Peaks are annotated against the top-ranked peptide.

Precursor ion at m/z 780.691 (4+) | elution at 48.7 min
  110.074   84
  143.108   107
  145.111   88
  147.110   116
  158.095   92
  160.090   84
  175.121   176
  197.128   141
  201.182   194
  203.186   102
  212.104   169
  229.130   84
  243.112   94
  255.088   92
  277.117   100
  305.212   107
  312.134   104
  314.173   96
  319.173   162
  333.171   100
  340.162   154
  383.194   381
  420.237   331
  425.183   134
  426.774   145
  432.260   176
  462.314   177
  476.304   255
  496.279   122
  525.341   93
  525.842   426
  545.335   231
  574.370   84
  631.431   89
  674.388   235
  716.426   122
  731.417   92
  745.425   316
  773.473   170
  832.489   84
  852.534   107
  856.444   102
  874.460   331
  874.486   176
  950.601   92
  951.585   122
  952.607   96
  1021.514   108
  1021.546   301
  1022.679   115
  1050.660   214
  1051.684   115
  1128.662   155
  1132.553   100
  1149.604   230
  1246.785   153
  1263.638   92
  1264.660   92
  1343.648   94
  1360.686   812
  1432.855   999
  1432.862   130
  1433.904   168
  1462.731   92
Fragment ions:
- 158.095: y1-NH3
- 160.090: y3++
- 175.121: y1
- 197.128: int. VP
- 212.104: int. PN
- 277.117: int. FE
- 305.212: tag ion
- 314.173: int. AEL
- 319.173: y3
- 340.162: int. PNQ
- 383.194: int. PVAD
- 420.237: b1
- 426.774: b2++
- 432.260: y4
- 476.304: b3++
- 496.279: int. PVADI
- 525.842: b4++
- 545.335: y5
- 574.370: b5++
- 674.388: y6
- 745.425: y7
- 773.473: b9++
- 852.534: b2
- 856.444: y8-H2O
- 874.460: y8
- 1021.546: y9
- 1022.679: a4
- 1050.660: b4
- 1132.553: y10-NH3
- 1149.604: y10
- 1246.785: b6
- 1263.638: y11
- 1343.648: y12-NH3
- 1360.686: y12
- 1432.862: b8
Sequences that fit:
#1 [iTRAQ8plex]-DK[iTRAQ8plex]VVPVADIITPNQFEAELLSGR [high]
Molecular formula: C126[13C]14H231N35[15N]2O42; Calculated mass: 3118.7488 Da; Species: Mus musculus; Neutral mass: 3118.735 Da; Stretches of unproven order: A7-D8, I10-T11, S21-G22

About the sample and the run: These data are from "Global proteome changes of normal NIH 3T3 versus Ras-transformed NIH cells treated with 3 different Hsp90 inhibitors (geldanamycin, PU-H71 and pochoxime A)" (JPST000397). Biological source: Mus musculus. Conditions of this sample: material: cultured fibroblast cells; time: 24 h treatment; medium: DMEM with 10% fetal bovine serum; mixed in run: normal NIH-3T3 and Ras-transformed NIH-3T3 cells treated with vehicle (DMSO), geldanamycin, PU-H71 or pochoxime A. The protein sample was treated with trypsin for digestion. Source instrument: TripleTOF 5600.